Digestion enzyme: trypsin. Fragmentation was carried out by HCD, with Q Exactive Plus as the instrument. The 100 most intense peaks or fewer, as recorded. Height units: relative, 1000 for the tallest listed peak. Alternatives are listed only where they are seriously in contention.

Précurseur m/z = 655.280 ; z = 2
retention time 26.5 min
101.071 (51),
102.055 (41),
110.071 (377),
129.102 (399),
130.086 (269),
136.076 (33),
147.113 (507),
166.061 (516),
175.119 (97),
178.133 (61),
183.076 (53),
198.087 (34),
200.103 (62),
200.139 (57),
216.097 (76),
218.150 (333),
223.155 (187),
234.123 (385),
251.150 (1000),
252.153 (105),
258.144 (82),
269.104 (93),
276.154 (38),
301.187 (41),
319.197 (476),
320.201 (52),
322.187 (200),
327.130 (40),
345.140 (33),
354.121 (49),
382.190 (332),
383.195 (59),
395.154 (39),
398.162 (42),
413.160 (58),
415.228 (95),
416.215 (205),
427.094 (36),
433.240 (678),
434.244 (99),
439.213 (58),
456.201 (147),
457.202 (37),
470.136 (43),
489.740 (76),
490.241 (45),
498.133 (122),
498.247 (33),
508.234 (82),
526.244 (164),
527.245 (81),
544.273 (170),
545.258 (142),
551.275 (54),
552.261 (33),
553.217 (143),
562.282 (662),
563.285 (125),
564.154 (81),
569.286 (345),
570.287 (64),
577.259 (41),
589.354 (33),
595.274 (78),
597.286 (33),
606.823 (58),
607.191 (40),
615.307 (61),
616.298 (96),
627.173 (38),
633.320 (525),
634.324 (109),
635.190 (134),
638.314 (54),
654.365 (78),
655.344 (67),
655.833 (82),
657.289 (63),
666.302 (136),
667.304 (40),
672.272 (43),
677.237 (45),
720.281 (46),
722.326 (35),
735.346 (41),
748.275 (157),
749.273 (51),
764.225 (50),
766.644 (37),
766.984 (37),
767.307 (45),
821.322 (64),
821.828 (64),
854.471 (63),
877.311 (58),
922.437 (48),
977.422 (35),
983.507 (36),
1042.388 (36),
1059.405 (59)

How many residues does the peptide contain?
A total of 12 residues.

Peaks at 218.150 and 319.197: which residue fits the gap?
Subtraction gives 101.047, which matches the residue mass of threonine (T) (101.048).

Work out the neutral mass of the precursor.
The calculation (m/z − 1.00728) × 2 returns 1308.545 Da.

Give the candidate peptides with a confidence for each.
IHMGSC[Trioxidation]AENTAK
Conf.: 0.90

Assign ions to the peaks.
251.15 → b2
433.24 → y4
562.28 → y5
633.32 → y6
147.11 → y1
319.20 → y3
129.10 → y1-H2O
110.07 → imm. H
218.15 → y2
382.19 → b3
130.09 → y1-NH3
416.22 → y4-NH3
223.16 → a2
544.27 → y5-H2O
526.24 → b5
748.28 → b7
545.26 → y5-NH3
563.29 → y5 M+1
634.32 → y6 M+1
252.15 → b2 M+1
434.24 → y4 M+1
616.30 → y6-NH3
415.23 → y4-H2O
269.10 → internal HM
508.23 → b5-H2O
527.25 → b5 M+1
216.10 → internal NT
615.31 → y6-H2O
1059.41 → y10
383.20 → b3 M+1
439.21 → b4
413.16 → internal HMGS
877.31 → b8
200.14 → y2-H2O
320.20 → y3 M+1
749.27 → b7 M+1
720.28 → a7
677.24 → b6
301.19 → y3-H2O
102.06 → imm. E
327.13 → internal ENT-H2O
427.09 → internal MGSC[Trioxidation]
1042.39 → y10-NH3
198.09 → internal NT-H2O
345.14 → internal ENT
498.25 → a5

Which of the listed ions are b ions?
b2, b3, b4, b5, b6, b7 and b8.